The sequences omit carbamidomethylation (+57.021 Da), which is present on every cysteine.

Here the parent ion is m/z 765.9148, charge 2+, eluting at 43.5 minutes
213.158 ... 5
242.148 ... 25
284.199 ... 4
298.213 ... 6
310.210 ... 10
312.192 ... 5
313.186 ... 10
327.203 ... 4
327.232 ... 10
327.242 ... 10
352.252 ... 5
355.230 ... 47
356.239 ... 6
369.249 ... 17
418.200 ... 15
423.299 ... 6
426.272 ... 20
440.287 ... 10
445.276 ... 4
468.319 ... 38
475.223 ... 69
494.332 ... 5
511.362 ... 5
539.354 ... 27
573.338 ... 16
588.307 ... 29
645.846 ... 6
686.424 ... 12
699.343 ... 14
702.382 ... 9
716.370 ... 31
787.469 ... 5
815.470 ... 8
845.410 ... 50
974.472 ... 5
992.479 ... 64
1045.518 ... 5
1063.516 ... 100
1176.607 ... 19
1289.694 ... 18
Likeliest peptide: AAVLLAFEQLGGADR
Conf.: confident
Share of listed intensity explained: 80%
Backbone bonds with an ion: 9 of 14
Taxon: Caulobacter vibrioides
Neutral mass: 1529.815 Da
Order taken from the database: A1-V3, G12-R15
Fragment annotation:
213.158 ... 5 = VL internal
242.148 ... 25 = b3
284.199 ... 4 = AVL internal
298.213 ... 6 = LLA internal
310.210 ... 10 = ?
312.192 ... 5 = ?
313.186 ... 10 = ?
327.203 ... 4 = ?
327.232 ... 10 = ?
327.242 ... 10 = ?
352.252 ... 5 = ?
355.230 ... 47 = b4
356.239 ... 6 = ?
369.249 ... 17 = ?
418.200 ... 15 = y4
423.299 ... 6 = ?
426.272 ... 20 = ?
440.287 ... 10 = ?
445.276 ... 4 = ?
468.319 ... 38 = b5
475.223 ... 69 = y5
494.332 ... 5 = ?
511.362 ... 5 = a6
539.354 ... 27 = b6
573.338 ... 16 = ?
588.307 ... 29 = y6
645.846 ... 6 = ?
686.424 ... 12 = b7
699.343 ... 14 = y7-NH3
702.382 ... 9 = ?
716.370 ... 31 = y7
787.469 ... 5 = a8
815.470 ... 8 = b8
845.410 ... 50 = y8
974.472 ... 5 = y9-H2O
992.479 ... 64 = y9
1045.518 ... 5 = y10-H2O
1063.516 ... 100 = y10
1176.607 ... 19 = y11
1289.694 ... 18 = y12

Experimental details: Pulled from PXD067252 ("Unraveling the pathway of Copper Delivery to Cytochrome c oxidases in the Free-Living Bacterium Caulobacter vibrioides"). This sample is of Caulobacter vibrioides NA1000 origin. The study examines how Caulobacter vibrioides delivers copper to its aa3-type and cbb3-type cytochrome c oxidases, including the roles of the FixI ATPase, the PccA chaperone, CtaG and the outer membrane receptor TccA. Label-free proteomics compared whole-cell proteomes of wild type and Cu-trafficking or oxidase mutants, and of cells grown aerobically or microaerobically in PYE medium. Experimental condition: strain: NA1000; material: whole cells. Enzymatic digestion was performed using trypsin. Instrument used: timsTOF Pro.